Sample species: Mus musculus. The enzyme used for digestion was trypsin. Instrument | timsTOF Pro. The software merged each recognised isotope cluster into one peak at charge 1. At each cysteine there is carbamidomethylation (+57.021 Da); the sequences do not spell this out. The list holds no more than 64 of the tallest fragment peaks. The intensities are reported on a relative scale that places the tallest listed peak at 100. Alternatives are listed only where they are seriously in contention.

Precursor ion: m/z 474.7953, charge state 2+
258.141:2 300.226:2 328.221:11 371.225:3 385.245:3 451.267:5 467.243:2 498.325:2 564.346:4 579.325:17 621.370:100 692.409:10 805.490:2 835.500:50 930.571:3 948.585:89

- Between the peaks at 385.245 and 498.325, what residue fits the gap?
  The peaks are 113.080 apart, matching leucine or isoleucine (L/I) with residue mass 113.084.

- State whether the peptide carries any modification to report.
  Yes; hydroxyisobutyrylation on K2.

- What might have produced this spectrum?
  IK[+86.0368]GILYR (confidence 90%)

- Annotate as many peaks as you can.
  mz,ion
451.27,y3+
564.35,y4+
621.37,y5+
835.50,y6+
328.22,b2+
385.25,b3+
498.33,b4+
300.23,a2+
948.59,prec+